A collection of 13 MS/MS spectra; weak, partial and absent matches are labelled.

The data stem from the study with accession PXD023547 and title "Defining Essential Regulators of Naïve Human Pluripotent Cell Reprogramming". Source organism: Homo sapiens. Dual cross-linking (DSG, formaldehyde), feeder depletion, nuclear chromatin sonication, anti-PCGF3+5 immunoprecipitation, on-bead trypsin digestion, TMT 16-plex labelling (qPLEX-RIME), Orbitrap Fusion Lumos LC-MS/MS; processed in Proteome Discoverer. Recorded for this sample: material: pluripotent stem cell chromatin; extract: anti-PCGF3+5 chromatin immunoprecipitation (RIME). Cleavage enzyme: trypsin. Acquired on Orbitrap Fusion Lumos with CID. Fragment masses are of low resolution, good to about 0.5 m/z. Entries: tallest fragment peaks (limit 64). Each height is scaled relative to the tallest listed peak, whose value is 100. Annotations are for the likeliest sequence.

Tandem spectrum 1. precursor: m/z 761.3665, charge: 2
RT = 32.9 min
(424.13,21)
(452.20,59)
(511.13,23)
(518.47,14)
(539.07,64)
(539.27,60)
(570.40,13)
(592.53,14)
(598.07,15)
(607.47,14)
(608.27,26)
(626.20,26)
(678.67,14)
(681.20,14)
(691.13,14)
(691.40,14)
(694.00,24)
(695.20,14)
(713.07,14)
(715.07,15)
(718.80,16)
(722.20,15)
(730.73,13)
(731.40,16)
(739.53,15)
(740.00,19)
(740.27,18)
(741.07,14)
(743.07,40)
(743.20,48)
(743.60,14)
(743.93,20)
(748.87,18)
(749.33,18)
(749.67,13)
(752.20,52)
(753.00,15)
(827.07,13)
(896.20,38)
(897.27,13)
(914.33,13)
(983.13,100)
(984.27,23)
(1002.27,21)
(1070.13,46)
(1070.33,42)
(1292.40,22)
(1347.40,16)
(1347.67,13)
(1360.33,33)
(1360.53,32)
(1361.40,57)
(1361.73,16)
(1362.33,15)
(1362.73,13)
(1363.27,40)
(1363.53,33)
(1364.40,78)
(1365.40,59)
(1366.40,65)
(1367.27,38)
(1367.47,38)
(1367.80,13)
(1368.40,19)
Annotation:
424.13: a1
452.20: b1
511.13: a2
539.07: b2
598.07: a3
608.27: b3-H2O
626.20: b3
722.20: y8-H2O
740.00: y8
752.20: p-H2O²⁺
827.07: y9
896.20: y10
897.27: y10+i
983.13: y11
1002.27: b7
1070.13: y12
1347.40: b12
Sequences that fit:
1. (tmtpro)-FSSS(-h2o)SGYGGGSSR: 0.35
2. (tmtpro)-FSSSS(-h2o)GYGGGSSR: 0.25
3. (tmtpro)-FSS(-h2o)SSGYGGGSSR: 0.25
Same sequence; the site is what is uncertain.
Precursor neutral mass: 1520.718 Da

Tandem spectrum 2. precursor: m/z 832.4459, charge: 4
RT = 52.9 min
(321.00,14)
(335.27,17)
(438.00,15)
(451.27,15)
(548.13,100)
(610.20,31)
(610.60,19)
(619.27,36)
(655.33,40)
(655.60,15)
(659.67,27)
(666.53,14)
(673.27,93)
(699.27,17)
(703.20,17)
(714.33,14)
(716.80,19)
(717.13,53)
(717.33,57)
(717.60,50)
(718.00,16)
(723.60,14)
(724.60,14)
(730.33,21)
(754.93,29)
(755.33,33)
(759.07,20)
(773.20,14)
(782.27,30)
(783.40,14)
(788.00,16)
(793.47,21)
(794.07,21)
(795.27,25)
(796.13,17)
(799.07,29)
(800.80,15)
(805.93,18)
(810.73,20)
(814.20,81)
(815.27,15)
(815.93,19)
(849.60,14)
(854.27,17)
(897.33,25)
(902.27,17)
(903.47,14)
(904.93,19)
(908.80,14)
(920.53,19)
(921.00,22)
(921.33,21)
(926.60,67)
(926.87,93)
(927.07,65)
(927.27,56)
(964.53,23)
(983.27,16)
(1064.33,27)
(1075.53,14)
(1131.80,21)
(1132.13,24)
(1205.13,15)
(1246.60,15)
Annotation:
451.27: y1
548.13: y2
619.27: y3
730.33: y4-H2O or y15-H2O³⁺
795.27: b13²⁺
904.93: y11²⁺
1064.33: y7
1075.53: b15²⁺
1132.13: b16²⁺
1246.60: b18²⁺
Sequences that fit:
1. (tmtpro)-DDPSQSAN(deam)VLGEAQK(tmtpro)LNDSQ(deam)APK(tmtpro): 0.10
2. (tmtpro)-DDPSQSANVLGEAQK(tmtpro)LN(deam)DSQAPK(tmtpro) with an M+1 precursor: 0.10
3. (tmtpro)-DDPSQSAN(deam)VLGEAQK(tmtpro)LN(deam)DSQAPK(tmtpro): 0.10
4. (tmtpro)-DDPSQ(deam)SANVLGEAQK(tmtpro)LNDSQ(deam)APK(tmtpro): 0.05
Precursor neutral mass: 3325.754 Da

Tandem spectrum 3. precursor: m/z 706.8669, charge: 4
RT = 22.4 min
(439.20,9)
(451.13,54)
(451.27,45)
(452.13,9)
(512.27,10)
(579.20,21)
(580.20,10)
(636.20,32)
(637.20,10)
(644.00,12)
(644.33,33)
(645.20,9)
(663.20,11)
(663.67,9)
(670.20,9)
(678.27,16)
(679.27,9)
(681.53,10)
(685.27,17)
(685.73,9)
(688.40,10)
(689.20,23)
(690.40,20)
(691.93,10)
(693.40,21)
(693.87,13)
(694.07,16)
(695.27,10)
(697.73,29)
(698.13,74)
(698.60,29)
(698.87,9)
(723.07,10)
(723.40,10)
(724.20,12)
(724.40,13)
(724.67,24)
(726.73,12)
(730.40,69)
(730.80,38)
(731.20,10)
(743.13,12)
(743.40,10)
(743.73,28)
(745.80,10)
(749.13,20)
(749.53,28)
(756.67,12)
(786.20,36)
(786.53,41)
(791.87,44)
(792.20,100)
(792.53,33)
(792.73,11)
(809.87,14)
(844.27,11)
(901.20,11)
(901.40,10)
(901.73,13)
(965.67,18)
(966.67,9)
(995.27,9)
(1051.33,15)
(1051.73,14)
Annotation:
451.13: y1
579.20: y2
580.20: y2+i
636.20: y3
637.20: y3+i
644.33: b13³⁺
723.40: y4
730.40: b4
792.20: b18³⁺
901.40: b12²⁺
1051.33: b15²⁺
Sequences that fit:
1. (tmtpro)-DRPGHVSQK(glut)YSQEGNSGQK(tmtpro): 0.85
Elemental formula: C107[13C]14H192N32[15N]4O41 | Share of listed intensity explained: 28% | Backbone bonds with an ion: 7 of 18 | Precursor neutral mass: 2823.438 Da

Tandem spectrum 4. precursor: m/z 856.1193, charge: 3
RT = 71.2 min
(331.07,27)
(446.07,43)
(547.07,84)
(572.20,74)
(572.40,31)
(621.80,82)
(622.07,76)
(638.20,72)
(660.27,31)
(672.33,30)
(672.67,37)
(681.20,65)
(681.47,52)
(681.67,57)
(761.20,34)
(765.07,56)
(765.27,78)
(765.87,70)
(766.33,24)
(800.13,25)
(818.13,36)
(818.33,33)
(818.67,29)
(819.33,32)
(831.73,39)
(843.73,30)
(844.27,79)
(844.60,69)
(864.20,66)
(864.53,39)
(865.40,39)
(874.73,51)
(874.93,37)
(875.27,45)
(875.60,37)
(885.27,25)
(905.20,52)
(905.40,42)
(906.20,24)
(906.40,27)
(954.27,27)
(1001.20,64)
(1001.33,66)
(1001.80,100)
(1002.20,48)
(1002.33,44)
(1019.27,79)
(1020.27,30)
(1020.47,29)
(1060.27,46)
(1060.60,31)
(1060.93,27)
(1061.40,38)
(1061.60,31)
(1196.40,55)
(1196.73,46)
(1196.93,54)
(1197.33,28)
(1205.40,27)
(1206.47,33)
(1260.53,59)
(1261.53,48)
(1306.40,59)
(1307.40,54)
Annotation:
331.07: y3
446.07: y4
547.07: y5
638.20: b3
660.27: y6
672.33: b10-H2O²⁺
681.20: b10²⁺
761.20: y7
800.13: y8-H2O
818.13: y8
831.73: b12²⁺
864.20: b5
874.73: b13²⁺
905.20: y9
954.27: b15²⁺
1019.27: y10
1020.27: y10+i
1060.93: b17²⁺
1196.40: b20²⁺
1205.40: y11
1260.53: b9
1261.53: b9+i
1306.40: y12
1307.40: y12+i
Sequences that fit:
1. (tmtpro)-GYLPEPVTVTWNSGTLTN(deam)GVR: 0.95
Elemental formula: C109[13C]7H181N27[15N]2O36 | Share of listed intensity explained: 37% | Backbone bonds with an ion: 13 of 20 | Precursor neutral mass: 2565.336 Da

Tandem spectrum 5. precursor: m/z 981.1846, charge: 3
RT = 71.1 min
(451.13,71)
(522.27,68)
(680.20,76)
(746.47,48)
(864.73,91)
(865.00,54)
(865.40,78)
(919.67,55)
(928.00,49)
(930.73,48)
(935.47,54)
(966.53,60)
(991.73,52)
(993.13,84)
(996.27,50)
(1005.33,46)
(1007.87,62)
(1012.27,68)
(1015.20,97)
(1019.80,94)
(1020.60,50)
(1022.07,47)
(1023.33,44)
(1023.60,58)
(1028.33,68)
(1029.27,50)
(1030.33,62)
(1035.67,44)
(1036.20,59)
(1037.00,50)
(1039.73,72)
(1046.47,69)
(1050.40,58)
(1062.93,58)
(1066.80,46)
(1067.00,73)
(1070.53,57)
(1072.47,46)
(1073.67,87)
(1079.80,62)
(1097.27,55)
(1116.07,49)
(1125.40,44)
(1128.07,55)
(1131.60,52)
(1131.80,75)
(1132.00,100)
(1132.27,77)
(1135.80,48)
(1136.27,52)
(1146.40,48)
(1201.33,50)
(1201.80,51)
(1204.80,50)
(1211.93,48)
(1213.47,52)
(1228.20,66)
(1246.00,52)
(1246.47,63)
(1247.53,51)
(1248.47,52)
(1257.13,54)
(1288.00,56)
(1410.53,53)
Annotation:
451.13: y1
522.27: y2
680.20: y4
864.73: b14²⁺
993.13: b17²⁺
1012.27: y17²⁺
1028.33: y7
1029.27: y7+i
1046.47: y18²⁺
1131.60: b19²⁺
1213.47: y9
1246.00: b22²⁺
1410.53: b11
Sequences that fit:
1. (tmtpro)-IIMTSS(-h2o)ASGIYGNFGQANYSAAK(tmtpro): 0.10
2. (tmtpro)-IIMTS(-h2o)SASGIYGNFGQANYSAAK(tmtpro): 0.10
3. (tmtpro)-IIMTSSAS(-h2o)GIYGNFGQANYSAAK(tmtpro): 0.10
4. (tmtpro)-IIMT(-h2o)SSASGIYGNFGQANYSAAK(tmtpro): 0.05
Same sequence; the site is what is uncertain.
Precursor neutral mass: 2940.532 Da

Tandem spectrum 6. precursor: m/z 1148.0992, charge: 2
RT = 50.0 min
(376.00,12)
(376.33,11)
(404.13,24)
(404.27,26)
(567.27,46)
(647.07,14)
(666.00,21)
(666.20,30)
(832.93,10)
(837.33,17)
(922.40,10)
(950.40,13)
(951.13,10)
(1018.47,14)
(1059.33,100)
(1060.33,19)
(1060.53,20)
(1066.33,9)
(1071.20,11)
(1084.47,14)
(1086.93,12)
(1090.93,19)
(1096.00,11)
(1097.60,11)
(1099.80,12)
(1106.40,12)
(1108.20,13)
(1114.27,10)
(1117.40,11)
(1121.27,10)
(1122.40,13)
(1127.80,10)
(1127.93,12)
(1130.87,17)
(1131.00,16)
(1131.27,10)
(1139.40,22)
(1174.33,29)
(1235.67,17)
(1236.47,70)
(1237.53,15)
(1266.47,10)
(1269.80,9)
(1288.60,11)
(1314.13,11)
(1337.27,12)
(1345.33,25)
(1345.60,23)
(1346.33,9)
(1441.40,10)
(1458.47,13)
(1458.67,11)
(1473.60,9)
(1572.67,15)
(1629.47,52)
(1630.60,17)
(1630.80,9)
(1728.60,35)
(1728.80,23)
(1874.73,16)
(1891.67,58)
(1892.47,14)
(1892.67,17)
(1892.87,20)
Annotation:
376.00: a1
404.27: b1
567.27: b2
647.07: y5
666.20: b3
837.33: b5
922.40: a6
950.40: b6
1121.27: b8
1174.33: y9
1235.67: b9
1288.60: y10
1345.33: y11
1458.47: y12
1572.67: y13
1629.47: y14
1630.80: b12-H2O
1728.60: y15
1874.73: y16-NH3
1891.67: y16
Sequences that fit:
1. (tmtpro)-VYVGNLGNNGNK(glut)TELER: 0.90
Elemental formula: C92[13C]7H160N26[15N]2O34 | Share of listed intensity explained: 38% | Backbone bonds with an ion: 10 of 16 | Precursor neutral mass: 2294.184 Da

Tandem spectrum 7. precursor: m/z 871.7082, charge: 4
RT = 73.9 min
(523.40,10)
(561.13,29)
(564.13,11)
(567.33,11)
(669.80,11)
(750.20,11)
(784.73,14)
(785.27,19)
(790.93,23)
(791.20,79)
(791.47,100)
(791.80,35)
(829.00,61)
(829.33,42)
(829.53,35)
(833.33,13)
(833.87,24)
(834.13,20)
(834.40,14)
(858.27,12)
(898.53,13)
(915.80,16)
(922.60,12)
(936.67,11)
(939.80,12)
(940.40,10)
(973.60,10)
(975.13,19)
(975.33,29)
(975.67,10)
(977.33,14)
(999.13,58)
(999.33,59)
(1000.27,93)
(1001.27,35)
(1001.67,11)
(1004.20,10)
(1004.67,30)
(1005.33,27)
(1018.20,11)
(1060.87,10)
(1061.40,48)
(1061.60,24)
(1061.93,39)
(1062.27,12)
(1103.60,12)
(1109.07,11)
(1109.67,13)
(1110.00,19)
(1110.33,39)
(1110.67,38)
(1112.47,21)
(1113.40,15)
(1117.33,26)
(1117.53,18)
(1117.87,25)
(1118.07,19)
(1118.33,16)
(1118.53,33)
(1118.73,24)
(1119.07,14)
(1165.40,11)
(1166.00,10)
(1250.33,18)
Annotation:
561.13: y4
791.47: b14³⁺
829.00: b15³⁺
829.53: y20³⁺
1000.27: y8
1001.27: y8+i
1004.67: b11²⁺
1061.40: b12²⁺ or b21³⁺
1109.67: b4-H2O
1110.67: b4-NH3
1117.87: b13²⁺
Sequences that fit:
1. (tmtpro)-FNK(tmtpro)EQQNAFYEILHLPNLN(deam)EEQR: 0.25
2. (tmtpro)-FN(deam)K(tmtpro)EQQNAFYEILHLPNLNEEQR: 0.25
3. (tmtpro)-FNK(tmtpro)EQQN(deam)AFYEILHLPNLNEEQR: 0.15
4. (tmtpro)-FNK(tmtpro)EQQNAFYEILHLPN(deam)LNEEQR: 0.15
Same sequence; the site is what is uncertain.
Precursor neutral mass: 3482.804 Da

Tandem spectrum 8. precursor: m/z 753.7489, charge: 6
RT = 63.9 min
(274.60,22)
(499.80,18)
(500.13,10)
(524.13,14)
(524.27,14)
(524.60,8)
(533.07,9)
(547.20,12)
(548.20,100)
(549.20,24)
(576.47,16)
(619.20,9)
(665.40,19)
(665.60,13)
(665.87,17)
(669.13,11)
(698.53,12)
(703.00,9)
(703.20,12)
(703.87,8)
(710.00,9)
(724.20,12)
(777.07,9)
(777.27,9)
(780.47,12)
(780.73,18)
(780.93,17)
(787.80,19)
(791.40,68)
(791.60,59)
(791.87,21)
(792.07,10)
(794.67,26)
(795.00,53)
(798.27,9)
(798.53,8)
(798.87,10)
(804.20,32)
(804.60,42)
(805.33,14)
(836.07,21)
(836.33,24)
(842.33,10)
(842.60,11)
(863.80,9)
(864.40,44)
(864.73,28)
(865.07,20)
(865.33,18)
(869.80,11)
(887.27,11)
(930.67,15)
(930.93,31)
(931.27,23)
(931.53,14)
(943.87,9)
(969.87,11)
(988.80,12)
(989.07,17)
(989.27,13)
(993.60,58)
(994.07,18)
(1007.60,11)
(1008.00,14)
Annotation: no ion series assigned
Sequences that fit: unidentified
Precursor neutral mass: 4516.450 Da

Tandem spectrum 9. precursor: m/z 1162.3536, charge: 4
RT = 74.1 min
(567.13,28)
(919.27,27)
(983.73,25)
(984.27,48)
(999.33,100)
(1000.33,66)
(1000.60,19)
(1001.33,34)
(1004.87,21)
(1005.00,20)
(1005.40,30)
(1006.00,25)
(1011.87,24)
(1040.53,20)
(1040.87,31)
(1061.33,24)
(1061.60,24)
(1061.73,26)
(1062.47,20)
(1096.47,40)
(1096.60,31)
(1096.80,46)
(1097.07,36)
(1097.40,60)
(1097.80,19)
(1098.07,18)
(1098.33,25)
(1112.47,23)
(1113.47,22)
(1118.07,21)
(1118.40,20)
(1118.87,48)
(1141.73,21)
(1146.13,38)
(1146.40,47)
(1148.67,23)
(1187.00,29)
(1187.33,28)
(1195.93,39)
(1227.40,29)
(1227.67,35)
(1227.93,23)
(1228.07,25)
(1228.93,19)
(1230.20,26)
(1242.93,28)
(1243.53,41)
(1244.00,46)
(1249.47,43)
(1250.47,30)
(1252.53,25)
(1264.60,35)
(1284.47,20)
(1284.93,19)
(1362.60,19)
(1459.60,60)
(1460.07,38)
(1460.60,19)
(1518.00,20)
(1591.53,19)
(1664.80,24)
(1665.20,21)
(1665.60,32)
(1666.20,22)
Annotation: no ion series assigned
Sequences that fit: not identified
Precursor neutral mass: 4645.385 Da

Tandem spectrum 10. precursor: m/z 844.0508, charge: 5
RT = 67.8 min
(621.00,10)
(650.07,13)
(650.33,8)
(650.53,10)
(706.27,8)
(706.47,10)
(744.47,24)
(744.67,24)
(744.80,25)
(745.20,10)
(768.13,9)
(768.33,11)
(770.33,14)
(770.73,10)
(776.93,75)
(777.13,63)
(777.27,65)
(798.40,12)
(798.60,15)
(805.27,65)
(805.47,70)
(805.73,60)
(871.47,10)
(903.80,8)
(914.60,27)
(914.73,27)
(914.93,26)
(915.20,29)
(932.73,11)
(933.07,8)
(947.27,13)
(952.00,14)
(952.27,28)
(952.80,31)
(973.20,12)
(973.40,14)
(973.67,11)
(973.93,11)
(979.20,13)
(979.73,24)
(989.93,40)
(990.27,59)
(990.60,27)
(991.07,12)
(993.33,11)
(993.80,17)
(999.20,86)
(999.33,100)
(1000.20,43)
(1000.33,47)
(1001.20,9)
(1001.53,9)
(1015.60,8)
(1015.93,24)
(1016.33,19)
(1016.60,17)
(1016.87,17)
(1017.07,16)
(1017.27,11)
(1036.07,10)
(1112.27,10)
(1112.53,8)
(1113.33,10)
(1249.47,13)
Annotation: no ion series assigned
Sequences that fit: unassigned
Precursor neutral mass: 4215.218 Da

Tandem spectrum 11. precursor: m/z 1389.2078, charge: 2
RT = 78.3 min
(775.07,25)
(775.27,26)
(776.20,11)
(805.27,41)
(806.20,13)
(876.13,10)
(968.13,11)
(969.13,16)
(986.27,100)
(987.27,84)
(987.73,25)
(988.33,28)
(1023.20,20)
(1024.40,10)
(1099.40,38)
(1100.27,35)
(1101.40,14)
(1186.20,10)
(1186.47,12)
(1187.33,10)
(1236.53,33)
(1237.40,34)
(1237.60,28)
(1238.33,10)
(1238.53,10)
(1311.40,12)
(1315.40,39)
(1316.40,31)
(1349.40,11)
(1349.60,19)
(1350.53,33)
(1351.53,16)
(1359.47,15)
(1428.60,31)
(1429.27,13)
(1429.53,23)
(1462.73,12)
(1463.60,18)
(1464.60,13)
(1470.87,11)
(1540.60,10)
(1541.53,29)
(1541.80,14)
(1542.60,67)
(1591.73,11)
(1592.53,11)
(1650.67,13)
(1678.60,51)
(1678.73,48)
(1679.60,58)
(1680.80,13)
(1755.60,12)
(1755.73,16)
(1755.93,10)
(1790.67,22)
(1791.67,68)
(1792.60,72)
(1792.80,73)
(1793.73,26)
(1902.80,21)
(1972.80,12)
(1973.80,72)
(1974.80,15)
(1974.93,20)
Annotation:
775.27: y6
776.20: y6+i
805.27: b4
806.20: b4+i
876.13: b5
986.27: y8
1023.20: b6
1024.40: b6+i
1099.40: y9
1186.47: b7
1187.33: b7+i
1236.53: y10
1315.40: b8
1316.40: b8+i
1349.60: y11
1428.60: b9
1462.73: y12
1541.53: b10
1591.73: y13
1678.60: b11
1791.67: b12
1792.60: b12+i
1972.80: y16
Sequences that fit:
1. (tmtpro)-EQQN(deam)AFYEILHLPNLTEEQR: 0.80
2. (tmtpro)-EQ(deam)QNAFYEILHLPNLTEEQR: 0.10
3. (tmtpro)-EQQ(deam)NAFYEILHLPNLTEEQR: 0.10
Same sequence; the site is what is uncertain.
Precursor neutral mass: 2776.401 Da

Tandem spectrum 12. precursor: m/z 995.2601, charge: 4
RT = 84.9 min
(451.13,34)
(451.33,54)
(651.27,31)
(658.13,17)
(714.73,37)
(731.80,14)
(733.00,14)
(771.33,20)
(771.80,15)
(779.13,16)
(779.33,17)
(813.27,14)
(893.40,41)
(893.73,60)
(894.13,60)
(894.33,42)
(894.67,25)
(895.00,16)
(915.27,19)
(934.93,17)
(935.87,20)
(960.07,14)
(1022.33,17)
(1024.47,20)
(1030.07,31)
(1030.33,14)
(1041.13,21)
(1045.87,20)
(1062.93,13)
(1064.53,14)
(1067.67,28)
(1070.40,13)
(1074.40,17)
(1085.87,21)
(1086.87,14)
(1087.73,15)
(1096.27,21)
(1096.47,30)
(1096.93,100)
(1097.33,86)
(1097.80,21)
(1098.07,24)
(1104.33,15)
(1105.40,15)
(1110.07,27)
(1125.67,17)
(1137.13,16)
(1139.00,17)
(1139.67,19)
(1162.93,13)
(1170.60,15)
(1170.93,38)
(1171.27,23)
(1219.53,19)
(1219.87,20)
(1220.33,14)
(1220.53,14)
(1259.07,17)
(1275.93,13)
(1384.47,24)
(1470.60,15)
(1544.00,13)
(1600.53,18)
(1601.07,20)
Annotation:
451.33: y1
651.27: y3
731.80: y16³⁺
779.33: y4
893.40: b12²⁺
934.93: y13²⁺
1022.33: b6
1096.47: y7
1097.33: y16²⁺
1139.67: y26³⁺
1162.93: y17²⁺
1219.87: y18²⁺
1275.93: y19²⁺
1384.47: b20²⁺
1600.53: b24²⁺
Sequences that fit:
1. (tmtpro)-EQQNAFYEILNMPNLN(deam)EEQRN(deam)GFIQSLK(tmtpro): 0.30
2. (tmtpro)-EQQNAFYEILNMPNLNEEQ(deam)RN(deam)GFIQSLK(tmtpro): 0.25
3. (tmtpro)-EQQNAFYEILNMPN(deam)LNEEQRN(deam)GFIQSLK(tmtpro): 0.10
Same sequence; the site is what is uncertain.
Precursor neutral mass: 3977.011 Da

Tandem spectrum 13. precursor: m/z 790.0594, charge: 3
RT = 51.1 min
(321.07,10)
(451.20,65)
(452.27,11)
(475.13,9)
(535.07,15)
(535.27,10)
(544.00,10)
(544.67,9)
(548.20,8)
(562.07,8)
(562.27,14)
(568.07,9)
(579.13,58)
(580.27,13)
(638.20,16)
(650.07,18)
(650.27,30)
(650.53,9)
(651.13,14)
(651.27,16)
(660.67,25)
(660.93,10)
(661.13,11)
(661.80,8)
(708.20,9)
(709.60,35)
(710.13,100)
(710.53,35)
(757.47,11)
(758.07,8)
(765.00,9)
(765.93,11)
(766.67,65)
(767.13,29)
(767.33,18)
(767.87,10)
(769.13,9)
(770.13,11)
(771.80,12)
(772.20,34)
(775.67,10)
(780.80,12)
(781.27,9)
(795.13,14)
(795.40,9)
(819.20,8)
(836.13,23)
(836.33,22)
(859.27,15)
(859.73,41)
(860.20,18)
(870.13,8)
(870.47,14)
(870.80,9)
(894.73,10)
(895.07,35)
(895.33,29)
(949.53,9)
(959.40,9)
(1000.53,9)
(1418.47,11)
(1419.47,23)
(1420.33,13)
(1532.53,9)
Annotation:
451.20: y1
452.27: y1+i
650.27: y3
710.13: b2
766.67: b9²⁺
772.20: y11²⁺
795.13: b10²⁺
836.13: y5
859.73: b11²⁺
959.40: b13²⁺
1532.53: b9
Sequences that fit:
1. (tmtpro)-YK(glut)DMN(deam)QFGEGEQAK(tmtpro): 0.45
2. (tmtpro)-YK(glut)DMNQ(deam)FGEGEQAK(tmtpro): 0.20
Precursor neutral mass: 2367.156 Da